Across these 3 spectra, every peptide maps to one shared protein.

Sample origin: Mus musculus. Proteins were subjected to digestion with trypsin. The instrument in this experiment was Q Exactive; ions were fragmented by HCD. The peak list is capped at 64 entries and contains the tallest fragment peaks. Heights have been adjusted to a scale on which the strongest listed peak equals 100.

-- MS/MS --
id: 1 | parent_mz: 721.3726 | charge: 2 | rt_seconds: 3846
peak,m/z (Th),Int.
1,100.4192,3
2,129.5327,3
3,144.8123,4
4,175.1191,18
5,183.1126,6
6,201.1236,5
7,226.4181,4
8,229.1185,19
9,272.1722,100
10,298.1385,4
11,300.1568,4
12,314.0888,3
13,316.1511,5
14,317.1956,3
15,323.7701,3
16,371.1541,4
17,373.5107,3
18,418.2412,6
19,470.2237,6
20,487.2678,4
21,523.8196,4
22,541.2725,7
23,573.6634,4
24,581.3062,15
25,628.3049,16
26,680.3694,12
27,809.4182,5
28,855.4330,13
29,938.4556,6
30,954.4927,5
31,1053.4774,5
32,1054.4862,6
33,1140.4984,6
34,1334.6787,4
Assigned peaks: 175.1191 y(1) | 183.1126 internal TV-H2O | 201.1236 internal TV | 272.1722 y(2) | 298.1385 b(3)-H2O | 316.1511 b(3) | 470.2237 b(5)-H2O | 541.2725 y(5) | 628.3049 y(6) | 855.4330 y(8) | 954.4927 y(9)
Top candidate: VDTATVNLSPGDPR, fairly confident, 95%

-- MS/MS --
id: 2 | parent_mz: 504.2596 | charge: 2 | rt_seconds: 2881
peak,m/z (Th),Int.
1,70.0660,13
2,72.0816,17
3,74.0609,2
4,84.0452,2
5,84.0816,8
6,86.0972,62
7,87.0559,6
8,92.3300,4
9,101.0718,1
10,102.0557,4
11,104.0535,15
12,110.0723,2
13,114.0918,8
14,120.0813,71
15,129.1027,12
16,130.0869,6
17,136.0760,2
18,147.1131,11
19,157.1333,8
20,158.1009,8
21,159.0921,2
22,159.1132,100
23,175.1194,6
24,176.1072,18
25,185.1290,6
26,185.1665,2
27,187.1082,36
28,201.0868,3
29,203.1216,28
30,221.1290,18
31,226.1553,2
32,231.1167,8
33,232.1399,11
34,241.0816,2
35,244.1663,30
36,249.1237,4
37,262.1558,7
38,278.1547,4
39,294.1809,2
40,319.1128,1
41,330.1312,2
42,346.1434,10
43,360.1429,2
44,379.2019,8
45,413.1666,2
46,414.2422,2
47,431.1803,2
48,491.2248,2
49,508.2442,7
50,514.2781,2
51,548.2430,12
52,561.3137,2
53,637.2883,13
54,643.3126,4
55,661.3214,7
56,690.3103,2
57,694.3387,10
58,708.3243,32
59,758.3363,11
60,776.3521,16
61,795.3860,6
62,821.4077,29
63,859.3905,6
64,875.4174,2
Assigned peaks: 72.0816 imm V | 74.0609 imm T | 84.0452 imm E-H2O | 84.0816 imm K-NH3 | 86.0972 imm L/I | 102.0557 imm E | 104.0535 imm M | 129.1027 y(1)-H2O | 130.0869 y(1)-NH3 | 147.1131 y(1) | 157.1333 internal IA-CO | 159.1132 a(2) | 185.1290 internal IA | 187.1082 b(2) | 201.0868 internal AE | 278.1547 y(2) | 330.1312 internal AEE | 360.1429 internal EET | 379.2019 y(3) | 431.1803 internal AEET | 508.2442 y(4) | 637.2883 y(5) | 690.3103 y(6)-H2O | 708.3243 y(6) | 821.4077 y(7)
Top candidate: SVIAEETMK, confident, 99%

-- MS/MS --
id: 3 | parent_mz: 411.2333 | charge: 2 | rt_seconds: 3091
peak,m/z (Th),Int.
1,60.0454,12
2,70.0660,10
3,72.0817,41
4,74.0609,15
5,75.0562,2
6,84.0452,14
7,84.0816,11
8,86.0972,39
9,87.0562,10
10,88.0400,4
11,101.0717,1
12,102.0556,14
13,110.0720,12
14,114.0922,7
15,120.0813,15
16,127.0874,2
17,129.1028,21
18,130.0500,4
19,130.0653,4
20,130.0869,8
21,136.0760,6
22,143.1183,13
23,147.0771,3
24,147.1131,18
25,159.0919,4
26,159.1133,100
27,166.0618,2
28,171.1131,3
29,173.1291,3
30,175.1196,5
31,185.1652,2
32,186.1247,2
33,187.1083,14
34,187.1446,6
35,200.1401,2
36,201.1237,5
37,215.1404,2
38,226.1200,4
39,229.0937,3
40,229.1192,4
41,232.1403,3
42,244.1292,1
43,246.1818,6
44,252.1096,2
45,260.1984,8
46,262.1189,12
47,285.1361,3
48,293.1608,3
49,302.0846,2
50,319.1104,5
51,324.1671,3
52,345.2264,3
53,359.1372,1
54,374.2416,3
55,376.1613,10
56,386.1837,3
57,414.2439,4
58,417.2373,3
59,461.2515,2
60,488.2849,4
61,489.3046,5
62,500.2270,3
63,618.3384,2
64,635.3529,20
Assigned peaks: 60.0454 a(1) | 72.0817 imm V | 84.0816 imm K-NH3 | 86.0972 imm L/I | 87.0562 imm N | 120.0813 imm F | 129.1028 y(1)-H2O | 130.0869 y(1)-NH3 | 147.1131 y(1) | 159.1133 a(2) | 187.1083 b(2) | 229.0937 internal NN | 260.1984 y(2) | 262.1189 internal FN | 374.2416 y(3) | 376.1613 internal FNN | 488.2849 y(4) | 635.3529 y(5)
Top candidate: SVFNNIK, confident, 98%

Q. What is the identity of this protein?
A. Solute carrier organic anion transporter family member 2A1 (Slco2a1, Q9EPT5).

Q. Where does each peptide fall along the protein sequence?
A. SVFNNIK (26-32), VDTATVNLSPGDPR (239-252), SVIAEETMK (289-297).

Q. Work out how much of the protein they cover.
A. Sequence coverage: 30/643 residues, 5%.